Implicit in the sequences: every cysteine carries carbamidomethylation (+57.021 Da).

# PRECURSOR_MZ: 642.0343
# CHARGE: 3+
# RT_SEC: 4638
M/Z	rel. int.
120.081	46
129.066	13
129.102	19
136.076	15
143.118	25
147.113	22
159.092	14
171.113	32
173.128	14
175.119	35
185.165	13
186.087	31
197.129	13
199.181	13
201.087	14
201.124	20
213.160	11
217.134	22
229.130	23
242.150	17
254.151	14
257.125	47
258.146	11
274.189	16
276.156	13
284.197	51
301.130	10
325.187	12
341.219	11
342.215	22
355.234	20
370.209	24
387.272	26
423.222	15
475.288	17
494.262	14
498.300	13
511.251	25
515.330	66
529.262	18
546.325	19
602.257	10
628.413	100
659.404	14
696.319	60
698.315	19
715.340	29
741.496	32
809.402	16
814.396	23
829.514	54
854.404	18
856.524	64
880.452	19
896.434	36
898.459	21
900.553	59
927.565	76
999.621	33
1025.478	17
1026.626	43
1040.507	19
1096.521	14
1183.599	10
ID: GAGALPTGSSVVADIIQIVR
Confidence in the match: secure, 99%
Modified residues: none
Formula: C84H146N24O27
Error: +1.1 ppm
Matched intensity: 45%
Cleavages seen: 13 of 19
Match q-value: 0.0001
Residues whose order the peaks leave open: G1-A2, P6-V11
Peak annotations:
175.119 y1
274.189 y2
387.272 y3
515.330 y4
628.413 y5
741.496 y6
856.524 y7
927.565 y8
1026.626 y9
129.066 b2
186.087 b3
257.125 b4
370.209 b5
898.459 b11
1183.599 b14
498.300 y4-NH3
880.452 b11-H2O
229.130 a4
342.215 a5
242.150 internal GAL
341.219 internal QIV
355.234 internal IIQ
529.262 internal PTGSSV
Further peaks fit a co-eluting peptide: GLIVAGLLASLAGK/2 at m/z 641.91, with y1 147.113, b2 171.113, b3 284.197, y5 475.288, y6 546.325, y9 829.514, y10 900.553, y11 999.621

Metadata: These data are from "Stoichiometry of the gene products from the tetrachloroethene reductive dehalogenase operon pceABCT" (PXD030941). The sample was prepared from Dehalobacter restrictus. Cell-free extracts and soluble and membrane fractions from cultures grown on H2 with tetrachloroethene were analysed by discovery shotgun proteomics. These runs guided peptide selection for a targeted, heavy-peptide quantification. The proteins underwent trypsin digestion. Fragmentation: HCD; instrument: Orbitrap Exploris 480.